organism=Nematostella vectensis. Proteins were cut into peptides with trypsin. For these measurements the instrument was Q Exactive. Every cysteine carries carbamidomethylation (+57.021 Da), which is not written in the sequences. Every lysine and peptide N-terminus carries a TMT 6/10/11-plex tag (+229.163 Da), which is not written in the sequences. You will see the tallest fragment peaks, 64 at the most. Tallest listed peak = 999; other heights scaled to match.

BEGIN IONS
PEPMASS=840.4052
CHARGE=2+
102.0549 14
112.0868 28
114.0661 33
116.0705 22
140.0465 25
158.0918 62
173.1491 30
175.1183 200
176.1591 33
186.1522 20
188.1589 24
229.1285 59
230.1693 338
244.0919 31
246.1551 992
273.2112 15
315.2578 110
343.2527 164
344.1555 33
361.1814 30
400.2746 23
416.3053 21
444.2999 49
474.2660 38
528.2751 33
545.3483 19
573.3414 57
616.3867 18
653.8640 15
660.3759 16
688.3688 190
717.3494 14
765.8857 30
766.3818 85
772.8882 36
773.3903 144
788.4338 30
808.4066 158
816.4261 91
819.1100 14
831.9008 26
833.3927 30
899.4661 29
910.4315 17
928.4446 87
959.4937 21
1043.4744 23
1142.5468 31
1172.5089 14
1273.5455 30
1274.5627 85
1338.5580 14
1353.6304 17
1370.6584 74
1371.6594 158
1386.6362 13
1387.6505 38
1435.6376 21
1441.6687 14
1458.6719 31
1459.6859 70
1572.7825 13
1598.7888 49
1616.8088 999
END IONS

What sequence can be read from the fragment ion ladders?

Precursor m/z = 840.4052, charge = 2+, neutral mass = 1678.796 Da.

y-ion ladder, read starting at the C-terminus, from H2O plus a proton (19.018):
y1 175.1183: +156.1005 = R
y2 246.1551: +71.0368 = A
y3 361.1814: +115.0263 = D
y4 474.2660: +113.0846 = L/I
y6 717.3494: +243.0834 = a gap that could be D + Q, or E + N, or G + W
Step from the last y ion to MH+: 962.45 = an unread stretch

b series, N-terminal residue first, counted from a proton (1.007):
b1 343.2527: +342.2454 = L/I with the terminal +229.16
b2 444.2999: +101.0472 = T
b3 573.3414: +129.0415 = E
b4 688.3688: +115.0274 = D
b5 816.4261: +128.0573 = Q

Joining the ladders at b 816.4261 and y 717.3494: 147.03 = M(+15.99)

Reading, N- to C-terminus: LTEDQM(ox)(243.0834 Da)LDAR (unresolved stretches are given as masses). L is written for L/I.

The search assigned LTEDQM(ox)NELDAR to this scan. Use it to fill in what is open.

The gap of 243.0834 is NE, calculated 243.086.
The whole peptide comes to 1678.804 Da, against 1678.796 measured.

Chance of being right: 99%
Ion assignments: y(1) 175.1183; y(2) 246.1551; y(3) 361.1814; y(4) 474.2660; y(6) 717.3494; b(1) 343.2527; b(2) 444.2999; b(3) 573.3414; b(4) 688.3688; b(5) 816.4261; y(1)-NH3 158.0918; y(2)-NH3 229.1285; y(3)-NH3 344.1555; y(8)-CH4SO 928.4446; y(9)-CH4SO 1043.4744; y(10)-CH4SO 1172.5089; b(6)-CH4SO 899.4661; b(8)-CH4SO 1142.5468; b(10)-CH4SO 1370.6584; a(1) 315.2578; a(2) 416.3053; a(3) 545.3483; a(4) 660.3759; a(5) 788.4338; p-CH4SO++ 808.4066; int DQ 244.0919; Imm-E 102.0549; Imm-R-NH3 112.0868; tag ion 230.1693